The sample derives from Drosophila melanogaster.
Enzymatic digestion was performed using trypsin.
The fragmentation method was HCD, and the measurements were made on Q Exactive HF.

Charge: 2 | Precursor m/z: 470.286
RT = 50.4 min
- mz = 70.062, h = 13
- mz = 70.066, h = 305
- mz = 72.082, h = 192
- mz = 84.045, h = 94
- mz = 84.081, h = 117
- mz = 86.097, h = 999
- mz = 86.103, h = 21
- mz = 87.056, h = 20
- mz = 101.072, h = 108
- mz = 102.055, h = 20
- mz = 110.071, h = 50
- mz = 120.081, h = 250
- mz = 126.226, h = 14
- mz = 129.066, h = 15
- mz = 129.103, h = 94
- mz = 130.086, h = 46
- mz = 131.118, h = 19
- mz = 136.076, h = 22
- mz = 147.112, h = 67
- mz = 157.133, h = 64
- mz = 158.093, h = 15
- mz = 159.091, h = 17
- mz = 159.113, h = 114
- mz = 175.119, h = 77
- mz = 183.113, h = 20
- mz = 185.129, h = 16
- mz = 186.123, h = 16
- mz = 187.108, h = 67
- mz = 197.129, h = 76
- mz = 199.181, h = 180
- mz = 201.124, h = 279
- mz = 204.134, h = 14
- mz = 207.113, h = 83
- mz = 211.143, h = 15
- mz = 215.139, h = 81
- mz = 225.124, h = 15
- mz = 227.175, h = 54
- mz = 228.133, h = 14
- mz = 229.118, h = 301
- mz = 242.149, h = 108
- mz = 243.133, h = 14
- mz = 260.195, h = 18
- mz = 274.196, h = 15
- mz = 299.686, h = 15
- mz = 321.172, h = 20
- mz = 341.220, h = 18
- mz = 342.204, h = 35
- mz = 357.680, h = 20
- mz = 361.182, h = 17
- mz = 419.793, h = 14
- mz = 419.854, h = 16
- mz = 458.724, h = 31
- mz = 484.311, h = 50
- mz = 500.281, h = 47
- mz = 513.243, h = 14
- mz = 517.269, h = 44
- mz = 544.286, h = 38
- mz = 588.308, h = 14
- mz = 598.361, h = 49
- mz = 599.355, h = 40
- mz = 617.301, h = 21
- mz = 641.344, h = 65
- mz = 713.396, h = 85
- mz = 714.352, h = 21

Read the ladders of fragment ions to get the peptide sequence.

The precursor m/z of 470.286 at charge 2+ translates to a neutral mass of 938.557 Da.

From the C-terminus, the y series, with water plus one proton (19.018) as its origin:
y1 175.119: +156.101 = R
y? 500.281: +325.162 = an open gap
y? 599.355: +99.074 = V
y? 713.396: +114.041 = N
From the last y ion up to MH+: 226.17 = a mass that would fit L/I + L/I

b series, read from the N-terminus, beginning at a proton (1.007):
b2 227.175: +226.168 = a mass that would fit L/I + L/I
b3 341.220: +114.045 = N

From these steps alone: <226.168>NV<325.162>R.

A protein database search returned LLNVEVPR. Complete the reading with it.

- LL: calculated 226.168, observed 226.168
- EVP: calculated 325.164, observed 325.162
Total: 938.555 Da calculated, 938.557 Da from the precursor.

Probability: 0.95
Fragment annotation:
175.119 y1
500.281 y4
599.355 y5
713.396 y6
227.175 b2
341.220 b3
158.093 y1-NH3
199.181 a2
197.129 VP internal
201.124 VE-CO internal
228.133 LN internal
229.118 VE internal
70.066 immonium P
72.082 immonium V
84.045 immonium E-H2O
86.097 immonium L/I
87.056 immonium N
102.055 immonium E